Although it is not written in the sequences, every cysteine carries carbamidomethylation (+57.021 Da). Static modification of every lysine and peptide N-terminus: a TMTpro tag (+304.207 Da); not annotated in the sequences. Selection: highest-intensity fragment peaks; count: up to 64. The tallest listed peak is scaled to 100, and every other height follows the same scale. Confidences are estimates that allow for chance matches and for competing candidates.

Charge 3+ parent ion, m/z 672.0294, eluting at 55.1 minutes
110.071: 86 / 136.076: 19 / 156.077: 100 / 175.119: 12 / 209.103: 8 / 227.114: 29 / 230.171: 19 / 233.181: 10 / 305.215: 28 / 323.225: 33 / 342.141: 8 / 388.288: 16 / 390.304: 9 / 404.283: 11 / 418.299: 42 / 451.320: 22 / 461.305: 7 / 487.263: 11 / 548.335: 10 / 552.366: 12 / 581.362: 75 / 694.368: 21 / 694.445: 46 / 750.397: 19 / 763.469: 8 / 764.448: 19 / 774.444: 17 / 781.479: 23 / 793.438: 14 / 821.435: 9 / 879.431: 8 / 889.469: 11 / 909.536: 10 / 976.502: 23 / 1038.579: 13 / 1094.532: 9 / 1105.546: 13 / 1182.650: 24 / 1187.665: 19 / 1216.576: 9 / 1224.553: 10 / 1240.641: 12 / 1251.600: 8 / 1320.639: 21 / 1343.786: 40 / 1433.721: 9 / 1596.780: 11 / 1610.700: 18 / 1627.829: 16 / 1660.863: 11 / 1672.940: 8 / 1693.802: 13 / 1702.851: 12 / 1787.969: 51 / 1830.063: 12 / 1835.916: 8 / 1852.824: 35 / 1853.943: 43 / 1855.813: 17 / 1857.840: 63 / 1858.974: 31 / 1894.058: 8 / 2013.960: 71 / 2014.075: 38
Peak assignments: y1 at 156.077 | imm H at 110.071 | b2 at 581.362 | b10 at 1787.969 | b3 at 694.445 | b1 at 418.299 | precursor at 2014.075 | y2 at 227.114 | whole tag at 305.215 | b4 at 781.479 | y6 at 976.502 | y9 at 1320.639 | imm Y at 136.076 | int(SDKD) at 750.397 | y4 at 774.444 | b6 at 1038.579 | y7 at 1105.546 | b8 at 1240.641 | y11 at 1596.780 | y5 at 889.469 | int(DK) at 548.335 | b5 at 909.536 | y8-NH3 at 1216.576 | y10 at 1433.721 | a1 at 390.304 | b4-H2O at 763.469 | y3 at 342.141 | y2-H2O at 209.103 | b9 at 1672.940
Top hit: LYISQESDKDAH, almost certain
Mods: only the fixed ones
Formula: C76[13C]14H142N18[15N]4O29
Bond coverage: 11 of 11
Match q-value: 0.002
Protein: Phosphatidylinositol 4-kinase alpha (Pi4ka, O08662)
Protein positions: 593-604
Species: Rattus norvegicus

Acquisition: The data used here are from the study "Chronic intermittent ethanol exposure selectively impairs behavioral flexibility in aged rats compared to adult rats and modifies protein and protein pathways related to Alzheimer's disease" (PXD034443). Source organism: Rattus norvegicus. The proteins were cleaved with trypsin. The mass spectrometer used for acquisition was Q Exactive HF.